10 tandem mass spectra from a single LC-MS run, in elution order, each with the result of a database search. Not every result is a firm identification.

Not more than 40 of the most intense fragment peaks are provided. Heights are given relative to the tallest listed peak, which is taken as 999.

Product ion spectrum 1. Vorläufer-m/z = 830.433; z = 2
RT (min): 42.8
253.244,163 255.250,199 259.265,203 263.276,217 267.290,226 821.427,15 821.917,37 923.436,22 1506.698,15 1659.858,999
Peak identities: 1659.858 is prec | 821.917 is prec-NH3^2+ | 923.436 is b(6) | 821.427 is prec-H2O^2+
Candidate peptides:
1. [TMTpro]-GC[Carbamidomethyl]ATNDTNAK[TMTpro] (confidence 60%)
2. none of these (confidence 40%)

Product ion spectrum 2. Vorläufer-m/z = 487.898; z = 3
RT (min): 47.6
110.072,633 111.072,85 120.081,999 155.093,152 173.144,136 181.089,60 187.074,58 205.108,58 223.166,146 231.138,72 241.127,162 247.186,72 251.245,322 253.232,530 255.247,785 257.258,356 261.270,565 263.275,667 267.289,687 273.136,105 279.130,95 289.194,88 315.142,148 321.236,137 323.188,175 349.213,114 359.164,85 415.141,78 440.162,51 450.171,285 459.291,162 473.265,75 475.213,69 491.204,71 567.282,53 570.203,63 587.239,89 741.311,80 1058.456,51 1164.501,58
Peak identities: 120.081 is imm(F) | 110.072 is imm(H) | 450.171 is y(3) | 459.291 is b(2) | 587.239 is y(4) | 741.311 is y(6) | 570.203 is y(4)-NH3
Candidate peptides:
1. [TMTpro]-PGFDGPHC[Carbamidomethyl]DR (confidence 40%)
2. none of these (confidence 60%)

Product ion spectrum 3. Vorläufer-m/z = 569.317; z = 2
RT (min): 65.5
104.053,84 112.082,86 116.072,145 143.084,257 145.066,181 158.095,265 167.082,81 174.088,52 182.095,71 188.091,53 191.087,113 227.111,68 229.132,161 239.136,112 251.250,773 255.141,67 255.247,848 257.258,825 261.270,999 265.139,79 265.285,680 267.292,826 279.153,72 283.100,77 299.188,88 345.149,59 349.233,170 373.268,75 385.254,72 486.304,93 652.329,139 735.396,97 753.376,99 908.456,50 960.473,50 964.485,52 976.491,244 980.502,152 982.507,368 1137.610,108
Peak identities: 158.095 is y(1)-NH3 | 652.329 is b(3) | 753.376 is b(4) | 486.304 is y(4) | 104.053 is imm(M) | 385.254 is y(3) | 255.141 is y(2)-NH3
Candidate peptides:
1. [TMTpro]-SMETLPR (confidence 25%)
2. none of these (confidence 75%)

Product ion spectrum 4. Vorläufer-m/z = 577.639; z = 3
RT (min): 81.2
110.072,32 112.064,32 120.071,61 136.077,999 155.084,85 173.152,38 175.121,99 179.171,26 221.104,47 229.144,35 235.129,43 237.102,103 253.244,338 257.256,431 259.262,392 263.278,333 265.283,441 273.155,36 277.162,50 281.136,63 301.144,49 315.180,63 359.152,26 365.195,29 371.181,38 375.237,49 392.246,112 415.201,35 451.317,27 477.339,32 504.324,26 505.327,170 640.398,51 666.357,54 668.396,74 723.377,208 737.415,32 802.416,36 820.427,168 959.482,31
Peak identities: 136.077 is imm(Y) | 723.377 is y(7) | 505.327 is b(2) | 820.427 is y(8) | 392.246 is b(1) | 175.121 is y(1) | 668.396 is b(3) | 666.357 is y(6) | 640.398 is a(3) | 375.237 is y(3) | 802.416 is y(8)-H2O | 477.339 is a(2) | 737.415 is b(4)
Candidate peptides:
1. [TMTpro]-SLYS[Dehydrated]SSPGGAYVTR (confidence 35%)
2. [TMTpro]-SLYSS[Dehydrated]SPGGAYVTR (confidence 30%)
3. [TMTpro]-SLYSSS[Dehydrated]PGGAYVTR (confidence 30%)

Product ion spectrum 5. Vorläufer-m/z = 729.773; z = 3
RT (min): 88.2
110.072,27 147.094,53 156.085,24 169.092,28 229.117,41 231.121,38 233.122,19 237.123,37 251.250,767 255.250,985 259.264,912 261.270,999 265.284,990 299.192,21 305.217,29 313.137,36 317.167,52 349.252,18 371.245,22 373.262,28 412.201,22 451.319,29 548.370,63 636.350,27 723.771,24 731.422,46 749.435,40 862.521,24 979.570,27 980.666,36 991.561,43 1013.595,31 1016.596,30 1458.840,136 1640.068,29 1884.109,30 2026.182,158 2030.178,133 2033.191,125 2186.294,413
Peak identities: 548.370 is y(2) | 731.422 is b(4)-H2O | 991.561 is b(6) | 749.435 is b(4) | 980.666 is y(3) | 451.319 is y(1) | 636.350 is b(3) | 723.771 is prec-H2O^3+ | 862.521 is b(5)
Candidate peptides:
1. [TMTpro]-TETIIETDK[TMTpro]PK[TMTpro] (confidence 90%)
Calculated monoisotopic mass: 2186.2980 Da; Matched intensity: 5%; Peptide ends: one end was not made by the enzyme

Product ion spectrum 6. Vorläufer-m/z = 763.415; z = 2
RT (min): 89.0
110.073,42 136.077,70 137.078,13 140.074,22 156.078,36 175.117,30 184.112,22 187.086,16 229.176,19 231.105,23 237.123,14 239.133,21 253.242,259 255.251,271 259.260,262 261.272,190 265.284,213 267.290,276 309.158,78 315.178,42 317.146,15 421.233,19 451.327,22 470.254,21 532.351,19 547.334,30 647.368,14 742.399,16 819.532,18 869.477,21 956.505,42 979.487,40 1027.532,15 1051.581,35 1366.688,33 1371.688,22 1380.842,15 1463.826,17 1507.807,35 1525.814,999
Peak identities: 110.073 is imm(H) | 956.505 is b(6) | 1051.581 is b(7)-H2O | 470.254 is b(6)-NH3^2+ | 869.477 is b(5) | 1027.532 is y(9)
Candidate peptides:
1. [TMTpro]-GHQELSLPQVN (confidence 55%)
2. none of these (confidence 45%)

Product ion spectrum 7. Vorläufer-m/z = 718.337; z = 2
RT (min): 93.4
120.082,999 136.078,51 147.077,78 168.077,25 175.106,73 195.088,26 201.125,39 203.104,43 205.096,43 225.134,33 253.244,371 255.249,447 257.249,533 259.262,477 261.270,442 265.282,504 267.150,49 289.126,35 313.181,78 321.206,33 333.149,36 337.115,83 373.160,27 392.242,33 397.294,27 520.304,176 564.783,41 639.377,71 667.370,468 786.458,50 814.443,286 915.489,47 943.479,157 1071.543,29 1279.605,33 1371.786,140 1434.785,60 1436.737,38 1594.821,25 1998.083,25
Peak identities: 120.082 is imm(F) | 667.370 is b(3) | 814.443 is b(4) | 520.304 is b(2) | 943.479 is b(5) | 639.377 is a(3) | 915.489 is a(5) | 392.242 is b(1) | 1071.543 is b(6)
Candidate peptides:
1. [TMTpro]-SQFFEQGSSD (confidence 99%)
Calculated monoisotopic mass: 1434.6588 Da; Matched intensity: 36%; Peptide ends: one end was not made by the enzyme

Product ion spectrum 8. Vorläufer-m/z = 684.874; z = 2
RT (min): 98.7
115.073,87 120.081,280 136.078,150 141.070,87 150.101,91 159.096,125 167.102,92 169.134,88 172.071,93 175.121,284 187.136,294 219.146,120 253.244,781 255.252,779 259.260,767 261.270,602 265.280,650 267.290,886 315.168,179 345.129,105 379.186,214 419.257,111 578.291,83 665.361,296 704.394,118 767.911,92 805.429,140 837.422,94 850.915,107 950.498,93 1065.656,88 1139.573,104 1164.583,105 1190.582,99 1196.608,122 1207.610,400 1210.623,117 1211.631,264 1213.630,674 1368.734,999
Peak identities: 665.361 is y(5) | 175.121 is y(1) | 120.081 is imm(F) | 805.429 is b(5) | 704.394 is b(4) | 419.257 is b(1) | 837.422 is y(7) | 950.498 is y(8)
Candidate peptides:
1. [TMTpro]-NIGDTIEFR (confidence 80%)
2. none of these (confidence 20%)

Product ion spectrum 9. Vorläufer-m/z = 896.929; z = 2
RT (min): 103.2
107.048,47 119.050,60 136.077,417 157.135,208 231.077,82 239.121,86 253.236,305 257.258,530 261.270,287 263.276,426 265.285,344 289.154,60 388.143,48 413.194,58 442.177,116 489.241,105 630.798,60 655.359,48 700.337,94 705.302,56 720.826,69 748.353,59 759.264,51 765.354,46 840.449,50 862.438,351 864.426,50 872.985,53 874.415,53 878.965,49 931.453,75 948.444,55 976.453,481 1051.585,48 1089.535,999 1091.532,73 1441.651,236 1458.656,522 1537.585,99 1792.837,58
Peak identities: 1089.535 is b(6) | 1458.656 is b(10)-H2O | 976.453 is b(5) | 136.077 is imm(Y) | 931.453 is y(9) | 388.143 is internal GDQS
Candidate peptides:
1. [TMTpro]-YC[Carbamidomethyl]AYNIGDQSAIN (confidence 35%)
2. none of these (confidence 65%)

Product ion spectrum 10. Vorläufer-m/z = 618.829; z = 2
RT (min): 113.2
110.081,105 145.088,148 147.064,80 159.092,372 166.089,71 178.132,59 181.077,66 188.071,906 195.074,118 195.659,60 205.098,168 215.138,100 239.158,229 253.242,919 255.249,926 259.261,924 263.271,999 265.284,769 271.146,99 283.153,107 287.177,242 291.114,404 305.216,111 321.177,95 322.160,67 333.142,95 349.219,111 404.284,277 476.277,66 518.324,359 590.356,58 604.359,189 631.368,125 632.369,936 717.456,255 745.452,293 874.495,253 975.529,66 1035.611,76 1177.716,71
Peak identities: 632.369 is b(3) | 159.092 is imm(W) | 518.324 is b(2) | 745.452 is b(4) | 404.284 is b(1) | 717.456 is a(4) | 874.495 is b(5) | 205.098 is y(1) | 305.216 is whole tag | 975.529 is b(6)
Candidate peptides:
1. [TMTpro]-VNNIETGW (confidence 99%)
Calculated monoisotopic mass: 1235.6471 Da; Matched intensity: 27%; Peptide ends: one end was not made by the enzyme

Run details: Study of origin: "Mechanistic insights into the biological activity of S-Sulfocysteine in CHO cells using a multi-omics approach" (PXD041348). The biological material was derived from Cricetulus griseus. Conditions of this sample: run type: fraction series; strain: CHO-K1 GS; material: cells; extract: tryptic peptides, high pH reversed-phase fraction; fraction: fraction 2. The proteins had been digested by trypsin. Acquired on timsTOF Pro.